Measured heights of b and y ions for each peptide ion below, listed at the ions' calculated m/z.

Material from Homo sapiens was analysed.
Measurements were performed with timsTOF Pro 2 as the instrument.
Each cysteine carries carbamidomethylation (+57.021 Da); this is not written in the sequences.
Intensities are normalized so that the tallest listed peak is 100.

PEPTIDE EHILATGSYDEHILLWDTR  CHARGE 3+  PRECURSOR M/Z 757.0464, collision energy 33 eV
267.109   100 (b2)
276.167   25 (y2)
380.193   81 (b3)
391.194   53 (y3)
493.277   58 (b4)
527.296   64 (y8++)
564.314   27 (b5)
577.273   25 (y4)
591.817   49 (y9++)
665.362   31 (b6)
677.307   47 (b12++)
690.357   34 (y5)
730.862   12 (y11++)
733.849   49 (b13++)
774.378   56 (y12++)
790.391   12 (b14++)
802.889   69 (y13++)
803.441   57 (y6)
846.933   26 (b15++)
853.413   60 (y14++)
888.931   64 (y15++)
916.525   29 (y7)
945.473   24 (y16++)
972.479   11 (b9)
997.486   49 (b17++)
1002.015   55 (y17++)
1053.584   22 (y8)
1182.627   13 (y9)

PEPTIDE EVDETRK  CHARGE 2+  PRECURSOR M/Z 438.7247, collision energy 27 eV
229.118   5 (b2)
303.214   11 (y2)
344.145   3 (b3)
404.262   32 (y3)
533.304   37 (y4)
648.331   100 (y5)
730.337   4 (b6)
747.400   16 (y6)

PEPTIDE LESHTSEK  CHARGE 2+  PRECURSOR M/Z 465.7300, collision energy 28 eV
243.134   34 (b2)
276.155   6 (y2)
330.166   29 (b3)
363.187   6 (y3)
464.235   37 (y4)
467.225   31 (b4)
568.273   15 (b5)
601.294   25 (y5)
655.305   15 (b6)
688.326   100 (y6)
784.347   29 (b7)
817.369   49 (y7)

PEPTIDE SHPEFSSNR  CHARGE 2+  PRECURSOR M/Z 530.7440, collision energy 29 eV
225.098   74 (b2)
322.151   42 (b3)
451.194   33 (b4)
463.226   24 (y4)
610.294   35 (y5)
685.294   7 (b6)
739.337   17 (y6)
836.390   100 (y7)

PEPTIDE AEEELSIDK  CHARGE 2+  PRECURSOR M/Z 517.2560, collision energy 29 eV
262.140   18 (y2)
330.130   40 (b3)
375.224   100 (y3)
459.172   25 (b4)
462.256   43 (y4)
575.340   41 (y5)
704.383   53 (y6)
833.425   62 (y7)
887.399   10 (b8)
962.468   45 (y8)

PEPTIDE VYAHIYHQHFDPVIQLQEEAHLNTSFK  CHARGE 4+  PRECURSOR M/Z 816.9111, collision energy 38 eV
263.139   52 (b2)
294.181   36 (y2)
334.176   7 (b3)
381.213   8 (y3)
423.727   35 (y7++)
442.724   36 (b7++)
459.246   38 (y8++)
471.235   55 (b4)
482.261   29 (y4)
506.754   55 (b8++)
523.767   33 (y9++)
575.283   7 (b9++)
584.319   16 (b5)
588.288   23 (y10++)
596.304   44 (y5)
648.817   40 (b10++)
652.318   34 (y11++)
706.331   58 (b11++)
708.859   38 (y12++)
709.388   37 (y6)
747.382   42 (b6)
754.857   32 (b12++)
772.889   23 (y13++)
804.391   25 (b13++)
829.431   29 (y14++)
846.447   30 (y7)
860.933   33 (b14++)
878.965   34 (y15++)
884.441   42 (b7)
917.484   17 (y8)
924.963   27 (b15++)
927.491   100 (y16++)
981.505   39 (b16++)
985.005   29 (y17++)
1012.500   18 (b8)
1045.534   24 (b17++)
1046.526   14 (y9)
1058.539   25 (y18++)
1175.569   6 (y10)
1191.098   14 (y20++)
1303.628   19 (y11)

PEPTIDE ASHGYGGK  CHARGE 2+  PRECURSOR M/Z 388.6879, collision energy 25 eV
261.156   6 (y3)
296.135   28 (b3)
353.157   25 (b4)
424.219   24 (y4)
481.241   100 (y5)
516.220   15 (b5)
573.242   10 (b6)
618.299   18 (y6)
630.263   27 (b7)
705.331   11 (y7)